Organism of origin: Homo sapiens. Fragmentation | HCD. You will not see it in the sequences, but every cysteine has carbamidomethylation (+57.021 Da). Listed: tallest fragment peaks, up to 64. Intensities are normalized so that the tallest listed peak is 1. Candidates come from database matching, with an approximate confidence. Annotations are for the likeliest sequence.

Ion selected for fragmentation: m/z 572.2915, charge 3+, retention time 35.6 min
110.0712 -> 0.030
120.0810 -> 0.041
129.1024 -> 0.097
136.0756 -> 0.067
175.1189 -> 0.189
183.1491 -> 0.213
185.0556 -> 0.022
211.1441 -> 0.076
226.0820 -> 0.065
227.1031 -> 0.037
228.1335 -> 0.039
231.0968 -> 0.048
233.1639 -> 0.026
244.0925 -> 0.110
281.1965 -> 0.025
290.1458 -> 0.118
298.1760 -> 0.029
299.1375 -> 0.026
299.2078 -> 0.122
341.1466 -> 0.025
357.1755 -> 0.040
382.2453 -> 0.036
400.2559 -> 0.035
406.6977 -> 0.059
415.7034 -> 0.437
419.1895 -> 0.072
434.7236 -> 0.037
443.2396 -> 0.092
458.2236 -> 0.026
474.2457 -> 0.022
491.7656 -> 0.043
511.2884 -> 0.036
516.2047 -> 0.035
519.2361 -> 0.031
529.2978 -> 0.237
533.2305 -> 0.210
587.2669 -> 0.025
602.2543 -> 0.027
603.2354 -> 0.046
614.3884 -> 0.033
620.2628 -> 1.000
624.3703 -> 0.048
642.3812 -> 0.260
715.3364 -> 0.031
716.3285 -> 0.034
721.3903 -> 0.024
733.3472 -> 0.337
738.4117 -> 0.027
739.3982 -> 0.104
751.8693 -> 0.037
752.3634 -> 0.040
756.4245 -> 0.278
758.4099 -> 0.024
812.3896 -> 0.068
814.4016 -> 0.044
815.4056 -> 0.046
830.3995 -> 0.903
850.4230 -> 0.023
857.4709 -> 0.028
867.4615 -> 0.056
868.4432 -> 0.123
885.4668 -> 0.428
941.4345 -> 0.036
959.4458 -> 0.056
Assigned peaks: 175.1189 (y1+ +R), 290.1458 (y2+ +D), 419.1895 (y3+ +E), 533.2305 (y4+ +N), 620.2628 (y5+ +S), 733.3472 (y6+ +L), 830.3995 (y7+ +P), 415.7034 (y7++), 959.4458 (y8+ +E), 299.2078 (b3+ +KAV), 400.2559 (b4+ +T), 529.2978 (b5+ +E), 642.3812 (b6+ +L), 756.4245 (b7+ +N), 885.4668 (b8+ +E), 443.2396 (b8++), 491.7656 (b9++ +P), 516.2047 (y4-NH3+), 602.2543 (y5-H2O+), 603.2354 (y5-NH3+), 715.3364 (y6-H2O+), 812.3896 (y7-H2O+), 406.6977 (y7-H2O++), 941.4345 (y8-H2O+), 281.1965 (b3-H2O+), 382.2453 (b4-H2O+), 511.2884 (b5-H2O+), 624.3703 (b6-H2O+), 738.4117 (b7-H2O+), 739.3982 (b7-NH3+), 867.4615 (b8-H2O+), 868.4432 (b8-NH3+), 434.7236 (b8-NH3++), 614.3884 (a6+), 857.4709 (a8+), 183.1491 (internal PL-CO), 211.1441 (internal PL), 226.0820 (internal NE-H2O), 227.1031 (internal EP), 228.1335 (internal LN), 231.0968 (internal TE), 244.0925 (internal NE), 298.1760 (internal PLS), 341.1466 (internal NEP), 357.1755 (internal ELN), 458.2236 (internal TELN)
Potential peptides: {"KAVTELNEPLSNEDR": "99%"}
Modified residues: none | Molecular formula: C71H119N21O28 | Monoisotopic mass: 1713.8533 Da | Precursor error: -0.4 ppm | Cleavages seen: 12 of 14 | Protein match: 14-3-3 protein eta (YWHAH, Q04917) | Organism: Homo sapiens